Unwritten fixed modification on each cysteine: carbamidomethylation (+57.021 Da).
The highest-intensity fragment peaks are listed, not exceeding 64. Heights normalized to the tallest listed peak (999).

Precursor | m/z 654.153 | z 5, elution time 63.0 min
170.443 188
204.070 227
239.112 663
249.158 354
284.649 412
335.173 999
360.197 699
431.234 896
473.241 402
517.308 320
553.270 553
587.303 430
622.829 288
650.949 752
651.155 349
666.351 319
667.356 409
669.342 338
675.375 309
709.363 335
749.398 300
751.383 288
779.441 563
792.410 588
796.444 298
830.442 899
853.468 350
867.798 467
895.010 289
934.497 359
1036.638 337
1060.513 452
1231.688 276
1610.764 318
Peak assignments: 360.197 = y_4, 431.234 = y_5 +A, 284.649 = y_6^2+ +H, 669.342 = y_7 +T, 335.173 = y_7^2+, 1060.513 = y_10 +YLD, 587.303 = y_11^2+ +L, 709.363 = y_13^2+ +PF, 473.241 = y_13^3+, 749.398 = y_20^3+, 792.410 = y_21^3+ +E, 867.798 = y_23^3+ +II, 934.497 = y_25^3+ +SL, 239.112 = b_2 +HT, 553.270 = b_5 +VQS, 666.351 = b_6 +L, 779.441 = b_7 +I
Candidate: HTVQSLIIESLKEKDKPFLYLDTHAGAGR - 99%
Formula: C147H236N40O44; Monoisotopic mass: 3265.7459 Da; Backbone bonds with an ion: 14 of 28; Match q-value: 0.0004; Residues the ladder does not order: H1-T2, V3-Q4, S10-K16, P17-F18, Y20-D22, G26-R29

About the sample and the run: The proteins had been digested by trypsin. How were the spectra acquired? On Orbitrap Fusion Lumos, using HCD.